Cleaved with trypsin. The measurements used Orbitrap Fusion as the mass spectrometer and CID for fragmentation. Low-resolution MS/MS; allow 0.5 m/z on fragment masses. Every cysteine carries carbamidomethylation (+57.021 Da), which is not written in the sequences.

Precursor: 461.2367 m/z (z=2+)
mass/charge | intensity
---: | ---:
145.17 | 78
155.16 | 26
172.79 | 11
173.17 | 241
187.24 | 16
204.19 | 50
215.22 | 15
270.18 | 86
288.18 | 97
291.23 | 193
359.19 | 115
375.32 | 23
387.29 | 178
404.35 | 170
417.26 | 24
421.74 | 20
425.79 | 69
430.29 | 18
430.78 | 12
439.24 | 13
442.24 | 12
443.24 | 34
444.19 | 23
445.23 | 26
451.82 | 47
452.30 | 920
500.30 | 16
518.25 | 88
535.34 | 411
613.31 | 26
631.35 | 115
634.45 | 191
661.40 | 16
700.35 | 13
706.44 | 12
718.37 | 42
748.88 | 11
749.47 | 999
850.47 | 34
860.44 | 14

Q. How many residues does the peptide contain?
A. A total of 9 residues.

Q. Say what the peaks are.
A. 204.19 y2 +GK | 291.23 y3 +S | 404.35 y4 +L | 535.34 y5 +M | 634.45 y6 +V | 749.47 y7 +D | 375.32 y7^2+ | 850.47 y8 +T | 425.79 y8^2+ | 173.17 b2 +AT | 288.18 b3 +D | 387.29 b4 +V | 518.25 b5 +M | 631.35 b6 +L | 718.37 b7 +S | 155.16 b2-18 | 270.18 b3-18 | 500.30 b5-18 | 613.31 b6-18 | 700.35 b7-18 | 145.17 a2 | 359.19 a4 | 452.30 parent-18^2+

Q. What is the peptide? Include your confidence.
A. ATDVMLSGK (confidence 0.99)

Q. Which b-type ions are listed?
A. b2, b3, b4, b5, b6 and b7.

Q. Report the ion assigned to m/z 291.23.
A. m/z 291.23 = y3; the last 3 residues (SGK), charge 1+.